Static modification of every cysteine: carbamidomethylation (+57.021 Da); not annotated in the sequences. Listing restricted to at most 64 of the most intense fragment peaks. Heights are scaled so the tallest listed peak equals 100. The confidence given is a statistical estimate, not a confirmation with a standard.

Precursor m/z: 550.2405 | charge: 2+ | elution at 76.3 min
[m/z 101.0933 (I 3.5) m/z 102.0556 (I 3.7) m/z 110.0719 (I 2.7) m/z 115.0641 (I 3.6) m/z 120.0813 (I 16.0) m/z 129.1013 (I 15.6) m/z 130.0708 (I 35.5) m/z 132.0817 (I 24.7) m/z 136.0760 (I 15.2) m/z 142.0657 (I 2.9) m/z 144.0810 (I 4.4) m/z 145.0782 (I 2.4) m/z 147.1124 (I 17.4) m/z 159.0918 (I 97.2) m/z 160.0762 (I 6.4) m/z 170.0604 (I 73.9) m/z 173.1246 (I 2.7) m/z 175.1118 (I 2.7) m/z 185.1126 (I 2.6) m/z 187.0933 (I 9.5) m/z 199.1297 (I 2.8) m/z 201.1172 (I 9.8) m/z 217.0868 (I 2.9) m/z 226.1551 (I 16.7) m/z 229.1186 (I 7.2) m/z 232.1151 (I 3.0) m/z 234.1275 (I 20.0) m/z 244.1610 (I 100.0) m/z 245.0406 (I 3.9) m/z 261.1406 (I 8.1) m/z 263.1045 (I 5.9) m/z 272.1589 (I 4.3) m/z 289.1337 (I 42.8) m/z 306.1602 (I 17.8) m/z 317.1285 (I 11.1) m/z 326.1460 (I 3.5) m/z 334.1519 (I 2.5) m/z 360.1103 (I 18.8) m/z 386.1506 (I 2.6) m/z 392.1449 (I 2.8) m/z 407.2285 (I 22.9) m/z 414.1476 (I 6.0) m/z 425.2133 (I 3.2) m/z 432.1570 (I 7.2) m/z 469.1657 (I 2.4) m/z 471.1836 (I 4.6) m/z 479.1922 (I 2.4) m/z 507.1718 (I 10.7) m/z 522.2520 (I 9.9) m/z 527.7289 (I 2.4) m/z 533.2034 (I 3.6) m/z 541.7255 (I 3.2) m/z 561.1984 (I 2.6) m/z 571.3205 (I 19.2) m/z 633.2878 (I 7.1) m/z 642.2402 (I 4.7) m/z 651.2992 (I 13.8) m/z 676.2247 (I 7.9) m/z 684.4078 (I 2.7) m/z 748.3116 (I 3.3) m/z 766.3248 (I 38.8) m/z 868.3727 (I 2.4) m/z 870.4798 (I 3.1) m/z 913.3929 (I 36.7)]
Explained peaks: y_1 = 147.1124 | y_2 = 244.1610 | y_3 = 407.2285 | y_4 = 522.2520 | y_5 = 651.2992 | y_6 = 766.3248 | y_7 = 913.3929 | b_2 = 334.1519 | y_1-H2O = 129.1013 | y_2-H2O = 226.1551 | y_5-H2O = 633.2878 | y_6-H2O = 748.3116 | a_2 = 306.1602 | p-NH3^2 = 541.7255 | FD internal = 263.1045 | FDE internal = 392.1449 | FDED internal = 507.1718 | E immonium = 102.0556 | F immonium = 120.0813 | Y immonium = 136.0760 | W immonium = 159.0918
Top candidate: WFDEDYPK, almost certain, 99%
Calculated monoisotopic mass: 1098.4658 Da; Precursor error: +0.6 ppm; Cleavages seen: 7 of 7; Source protein: Mucin-5B (MUC5B, Q9HC84); Protein positions: 1512-1519; Observed mass: 1098.466 Da; Cleavage: one end was not made by the enzyme; Order not fixed by the main ion series: none

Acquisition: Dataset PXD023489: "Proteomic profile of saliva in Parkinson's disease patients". Origin (species): Homo sapiens. Sample conditions: material: saliva. The proteins were cleaved with trypsin. Instrument of acquisition: Q Exactive.